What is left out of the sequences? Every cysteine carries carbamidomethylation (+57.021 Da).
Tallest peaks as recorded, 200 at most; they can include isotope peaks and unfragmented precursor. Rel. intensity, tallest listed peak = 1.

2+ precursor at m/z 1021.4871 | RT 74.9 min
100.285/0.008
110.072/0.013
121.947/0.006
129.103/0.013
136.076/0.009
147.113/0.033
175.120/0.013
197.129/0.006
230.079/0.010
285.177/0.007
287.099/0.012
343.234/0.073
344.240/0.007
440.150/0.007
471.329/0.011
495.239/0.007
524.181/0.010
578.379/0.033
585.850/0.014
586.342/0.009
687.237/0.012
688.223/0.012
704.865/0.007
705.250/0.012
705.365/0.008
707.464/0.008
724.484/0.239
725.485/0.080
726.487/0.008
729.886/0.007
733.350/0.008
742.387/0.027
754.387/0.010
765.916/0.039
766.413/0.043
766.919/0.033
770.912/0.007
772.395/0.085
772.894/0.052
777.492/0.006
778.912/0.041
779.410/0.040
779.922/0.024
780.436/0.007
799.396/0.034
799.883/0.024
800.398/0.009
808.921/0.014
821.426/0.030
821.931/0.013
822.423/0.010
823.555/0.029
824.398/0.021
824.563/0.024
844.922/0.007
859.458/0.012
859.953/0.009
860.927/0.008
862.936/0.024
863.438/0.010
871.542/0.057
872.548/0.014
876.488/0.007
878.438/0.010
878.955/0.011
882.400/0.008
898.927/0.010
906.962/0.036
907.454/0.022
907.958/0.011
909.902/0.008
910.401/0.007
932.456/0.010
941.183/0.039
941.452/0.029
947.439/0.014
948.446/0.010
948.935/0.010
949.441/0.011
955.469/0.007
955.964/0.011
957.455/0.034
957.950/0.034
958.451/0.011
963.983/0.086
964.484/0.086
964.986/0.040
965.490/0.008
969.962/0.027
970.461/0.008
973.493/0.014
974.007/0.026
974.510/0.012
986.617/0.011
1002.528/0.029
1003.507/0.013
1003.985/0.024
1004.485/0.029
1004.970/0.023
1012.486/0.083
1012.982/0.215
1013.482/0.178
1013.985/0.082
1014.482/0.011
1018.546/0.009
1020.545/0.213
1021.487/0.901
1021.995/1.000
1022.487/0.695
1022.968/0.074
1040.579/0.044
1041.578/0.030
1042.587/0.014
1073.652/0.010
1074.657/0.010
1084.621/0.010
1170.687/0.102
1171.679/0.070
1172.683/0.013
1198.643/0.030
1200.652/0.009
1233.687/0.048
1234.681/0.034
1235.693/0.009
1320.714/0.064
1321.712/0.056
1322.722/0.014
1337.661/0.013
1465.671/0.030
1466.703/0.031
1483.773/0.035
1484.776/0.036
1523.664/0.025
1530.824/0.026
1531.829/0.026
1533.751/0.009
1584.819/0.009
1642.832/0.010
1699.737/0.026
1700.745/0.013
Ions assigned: 129.10 y1-18; 136.08 Y immonium; 147.11 y1; 197.13 internal VP; 230.08 b2; 287.10 b3; 343.23 y3; 344.24 y3 isotope; 440.15 b5-18; 471.33 y4; 578.38 internal PRKPV; 705.25 b7-17; 707.46 y6-17; 724.48 y6; 725.49 y6 isotope; 726.49 y6 2nd isotope; 742.39 y12^2; 821.43 y14^2; 821.93 y14^2 isotope; 823.56 y7; 824.56 y7 isotope; 878.44 y15^2; 906.96 y16^2; 955.47 y17-17^2; 955.96 y17-17^2 isotope; 963.98 y17^2; 964.48 y17^2 isotope; 964.99 y17^2 2nd isotope; 965.49 y17^2 3rd isotope; 986.62 y8; 1012.49 precursor-18^2; 1012.98 precursor-17^2; 1013.48 precursor-17^2 isotope; 1013.99 precursor-17^2 2nd isotope; 1014.48 precursor-17^2 3rd isotope; 1021.49 precursor^2; 1022.00 precursor^2 isotope; 1073.65 y9; 1074.66 y9 isotope; 1233.69 y10; 1234.68 y10 isotope; 1235.69 y10 2nd isotope; 1320.71 y11; 1321.71 y11 isotope; 1322.72 y11 2nd isotope; 1483.77 y12; 1484.78 y12 isotope; 1584.82 y13; 1699.74 b15; 1700.75 b15 isotope
Leading candidate: DNGNGTYSCSYVPRKPVK, probability 0.99
Modifications: only the fixed ones; Monoisotopic mass: 2040.9687 Da; Precursor error: -4.4 ppm; Bonds covered: 15 of 17; From protein: Filamin-A (FLNA, P21333); Residues: 725-742

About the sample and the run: Sample organism: Homo sapiens. How were the ions fragmented? By HCD.